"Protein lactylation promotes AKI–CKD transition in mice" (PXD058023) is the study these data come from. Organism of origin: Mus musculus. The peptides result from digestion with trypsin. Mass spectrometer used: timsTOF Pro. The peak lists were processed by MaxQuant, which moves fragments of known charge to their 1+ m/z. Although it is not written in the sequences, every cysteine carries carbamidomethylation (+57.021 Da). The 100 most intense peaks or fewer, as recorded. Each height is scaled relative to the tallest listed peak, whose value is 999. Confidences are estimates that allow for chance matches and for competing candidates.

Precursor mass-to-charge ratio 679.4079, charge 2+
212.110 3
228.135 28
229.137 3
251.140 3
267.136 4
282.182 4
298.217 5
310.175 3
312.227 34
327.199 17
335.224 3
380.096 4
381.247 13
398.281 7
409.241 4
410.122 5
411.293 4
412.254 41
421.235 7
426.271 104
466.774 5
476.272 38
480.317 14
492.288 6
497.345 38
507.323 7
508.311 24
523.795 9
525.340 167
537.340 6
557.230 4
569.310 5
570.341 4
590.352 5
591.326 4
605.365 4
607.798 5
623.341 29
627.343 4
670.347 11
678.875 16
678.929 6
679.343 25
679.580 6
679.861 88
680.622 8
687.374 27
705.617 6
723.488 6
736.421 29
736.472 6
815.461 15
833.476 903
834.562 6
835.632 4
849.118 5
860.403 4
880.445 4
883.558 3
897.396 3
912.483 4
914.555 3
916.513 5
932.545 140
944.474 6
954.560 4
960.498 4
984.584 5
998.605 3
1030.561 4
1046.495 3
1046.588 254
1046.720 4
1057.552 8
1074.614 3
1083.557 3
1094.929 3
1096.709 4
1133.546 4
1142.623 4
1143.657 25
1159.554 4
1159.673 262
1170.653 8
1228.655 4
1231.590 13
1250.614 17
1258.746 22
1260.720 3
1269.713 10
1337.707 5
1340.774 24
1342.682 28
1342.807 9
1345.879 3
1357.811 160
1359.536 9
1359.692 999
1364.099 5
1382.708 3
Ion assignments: 476.272 y3, 623.341 y4, 736.421 y5, 833.476 y6, 932.545 y7, 466.774 y7^2+, 1046.588 y8, 523.795 y8^2+, 1159.673 y9, 1258.746 y10, 312.227 b3, 426.271 b4, 525.340 b5, 815.461 y6-18, 409.241 b4-17, 508.311 b5-17, 605.365 b6-17, 497.345 a5, 1357.811 p, 228.135 internal IN, 687.374 internal PIFK[+86.0368]D, 229.137 internal IN 13C
Suggested sequence: VVINVPIFK[+86.0368]DK
Match probability: 90%
PTMs: hydroxyisobutyrylation on K9 | Elemental formula: C65H108N14O17 | Calculated mass: 1356.8017 Da | Precursor mass error: -0.3 ppm | Bonds covered: 8 of 10 | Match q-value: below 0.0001 | Neutral mass: 1356.801 Da | Residues whose order the peaks leave open: K9-K11